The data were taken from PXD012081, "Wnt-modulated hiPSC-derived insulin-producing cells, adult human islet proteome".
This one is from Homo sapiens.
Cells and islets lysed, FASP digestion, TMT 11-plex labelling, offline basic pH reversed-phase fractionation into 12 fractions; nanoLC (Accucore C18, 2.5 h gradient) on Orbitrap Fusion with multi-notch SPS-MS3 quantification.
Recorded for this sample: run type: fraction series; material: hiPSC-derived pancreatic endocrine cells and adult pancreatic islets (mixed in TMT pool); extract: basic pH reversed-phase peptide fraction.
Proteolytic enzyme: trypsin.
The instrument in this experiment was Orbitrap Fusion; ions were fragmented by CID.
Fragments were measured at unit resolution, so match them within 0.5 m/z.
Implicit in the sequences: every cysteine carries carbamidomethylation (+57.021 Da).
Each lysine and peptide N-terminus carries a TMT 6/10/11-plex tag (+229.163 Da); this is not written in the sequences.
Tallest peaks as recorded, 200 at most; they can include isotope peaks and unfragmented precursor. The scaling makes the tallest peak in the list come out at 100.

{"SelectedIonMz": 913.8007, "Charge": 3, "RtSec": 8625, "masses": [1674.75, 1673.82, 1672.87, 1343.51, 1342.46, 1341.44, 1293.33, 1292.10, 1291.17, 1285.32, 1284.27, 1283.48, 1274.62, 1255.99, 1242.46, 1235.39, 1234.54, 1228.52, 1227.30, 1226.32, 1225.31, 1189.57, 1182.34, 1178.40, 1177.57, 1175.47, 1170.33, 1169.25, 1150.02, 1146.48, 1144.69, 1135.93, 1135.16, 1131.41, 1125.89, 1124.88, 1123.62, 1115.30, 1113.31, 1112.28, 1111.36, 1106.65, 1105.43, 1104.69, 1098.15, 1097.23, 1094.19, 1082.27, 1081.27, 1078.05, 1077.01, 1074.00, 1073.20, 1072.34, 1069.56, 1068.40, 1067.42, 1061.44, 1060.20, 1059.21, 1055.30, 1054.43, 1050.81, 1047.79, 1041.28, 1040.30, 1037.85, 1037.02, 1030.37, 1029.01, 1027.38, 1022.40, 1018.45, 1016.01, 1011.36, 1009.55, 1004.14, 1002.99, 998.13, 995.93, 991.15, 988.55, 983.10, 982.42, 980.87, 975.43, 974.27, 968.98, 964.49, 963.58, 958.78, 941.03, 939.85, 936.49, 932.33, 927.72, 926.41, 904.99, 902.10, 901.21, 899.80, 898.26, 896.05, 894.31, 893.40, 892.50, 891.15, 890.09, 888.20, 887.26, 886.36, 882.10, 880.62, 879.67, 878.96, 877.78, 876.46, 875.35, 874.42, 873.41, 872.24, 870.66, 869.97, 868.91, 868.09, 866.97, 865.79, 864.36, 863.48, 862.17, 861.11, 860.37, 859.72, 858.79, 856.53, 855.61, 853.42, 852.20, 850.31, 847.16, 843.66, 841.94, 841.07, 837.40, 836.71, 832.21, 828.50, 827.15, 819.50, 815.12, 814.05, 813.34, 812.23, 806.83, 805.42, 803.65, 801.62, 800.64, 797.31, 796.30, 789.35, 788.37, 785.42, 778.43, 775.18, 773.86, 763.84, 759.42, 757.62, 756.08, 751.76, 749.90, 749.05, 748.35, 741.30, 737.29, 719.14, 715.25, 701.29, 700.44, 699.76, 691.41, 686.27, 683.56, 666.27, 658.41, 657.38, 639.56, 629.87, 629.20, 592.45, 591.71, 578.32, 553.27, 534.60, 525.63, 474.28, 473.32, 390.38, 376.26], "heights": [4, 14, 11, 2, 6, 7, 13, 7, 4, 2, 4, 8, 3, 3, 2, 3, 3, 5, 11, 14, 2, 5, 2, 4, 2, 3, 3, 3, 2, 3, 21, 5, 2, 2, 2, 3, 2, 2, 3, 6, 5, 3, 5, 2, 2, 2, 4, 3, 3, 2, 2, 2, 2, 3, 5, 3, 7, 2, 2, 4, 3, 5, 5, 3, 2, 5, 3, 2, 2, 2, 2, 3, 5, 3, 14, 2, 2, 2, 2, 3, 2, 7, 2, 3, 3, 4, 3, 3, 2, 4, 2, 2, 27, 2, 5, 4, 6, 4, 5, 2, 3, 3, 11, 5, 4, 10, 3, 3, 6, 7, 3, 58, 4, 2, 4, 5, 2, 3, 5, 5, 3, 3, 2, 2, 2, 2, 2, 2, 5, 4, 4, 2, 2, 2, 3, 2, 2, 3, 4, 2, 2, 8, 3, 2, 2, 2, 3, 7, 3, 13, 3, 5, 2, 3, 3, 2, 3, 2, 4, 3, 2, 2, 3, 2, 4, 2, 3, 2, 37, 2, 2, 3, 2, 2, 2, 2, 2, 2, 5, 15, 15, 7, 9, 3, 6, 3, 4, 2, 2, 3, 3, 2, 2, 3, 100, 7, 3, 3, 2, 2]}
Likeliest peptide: CYLFGGLAN(+0.98)DSEDPKNNIPR (high)
Molecular formula: C114[13C]8H189N29[15N]2O38S; Precursor error: +2.3 ppm; Backbone bonds with an ion: 7 of 19; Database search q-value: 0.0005; From protein: Host cell factor 1 (HCFC1, P51610); Residues: 149-168; Species: Homo sapiens; Neutral mass: 2738.380 Da; Residues whose order the peaks leave open: C1-L3, G5-L7, S11-D13, P14-R20
Interpreted peaks: y7²⁺ (534.60) | b3 (666.27) | y17-H2O³⁺ or y17-NH3³⁺ (686.27) | y10²⁺ (699.76) | y11²⁺ (757.62) | b4 (813.34) | y12²⁺ (815.12) | b7 (1040.30) | b7 13C (1041.28) | y7 (1067.42) | y7 13C (1068.40) | b8 (1111.36) | b9 (1226.32) | b9 13C (1227.30) | b10 (1341.44) | b10 13C (1342.46) | b13 (1672.87) | b13 13C (1673.82)